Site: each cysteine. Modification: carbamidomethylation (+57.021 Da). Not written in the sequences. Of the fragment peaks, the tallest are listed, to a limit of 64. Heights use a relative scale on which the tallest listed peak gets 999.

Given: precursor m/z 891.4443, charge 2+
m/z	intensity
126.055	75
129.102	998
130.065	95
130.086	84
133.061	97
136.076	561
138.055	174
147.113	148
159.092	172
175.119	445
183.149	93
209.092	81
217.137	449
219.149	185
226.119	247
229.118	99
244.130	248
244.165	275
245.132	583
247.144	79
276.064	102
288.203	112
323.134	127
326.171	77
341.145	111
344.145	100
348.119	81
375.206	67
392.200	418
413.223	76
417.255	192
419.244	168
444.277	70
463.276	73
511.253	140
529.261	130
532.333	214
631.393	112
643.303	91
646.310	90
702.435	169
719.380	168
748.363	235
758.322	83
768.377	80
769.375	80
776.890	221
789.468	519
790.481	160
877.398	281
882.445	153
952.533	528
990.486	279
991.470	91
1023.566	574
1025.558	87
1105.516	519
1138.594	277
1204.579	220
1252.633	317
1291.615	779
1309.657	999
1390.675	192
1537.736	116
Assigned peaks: y(1) at 175.119 | y(3) at 417.255 | y(6) at 748.363 | y(7) at 877.398 | y(8) at 990.486 | y(9) at 1105.516 | y(10) at 1204.579 | y(11) at 1291.615 | y(11)++ at 646.310 | y(12) at 1390.675 | y(13) at 1537.736 | y(13)++ at 769.375 | b(2) at 245.132 | b(3) at 392.200 | a(2) at 217.137 | precursor-H2O++ at 882.445
Proposed peptide: MLFVSVDIESEDNKR
Probability: 0.99
Backbone bonds with an ion: 10 of 14
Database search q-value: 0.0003
Protein match: Protein disulfide-isomerase (M513_06612, A0A085N2H7)
Protein's organism: Trichuris suis
Neutral mass: 1780.874 Da
Order not fixed by the main ion series: M1-L2, S10-D12, N13-K14
Looks chimeric with: LDDKGNDAYSAVLMIR (2+), giving b(2) at 229.118 | y(2) at 288.203 | b(3) at 344.145 | y(3) at 419.244 | b(5) at 529.261 | y(5) at 631.393 | b(6) at 643.303 | y(6) at 702.435 | y(7) at 789.468 | y(8) at 952.533 | y(9) at 1023.566 | y(10) at 1138.594 | y(11) at 1252.633 | y(12) at 1309.657

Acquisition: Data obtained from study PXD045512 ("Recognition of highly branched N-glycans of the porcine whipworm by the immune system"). The analysed material came from Trichuris suis. The digest was prepared with trypsin. MS instrument: Q Exactive.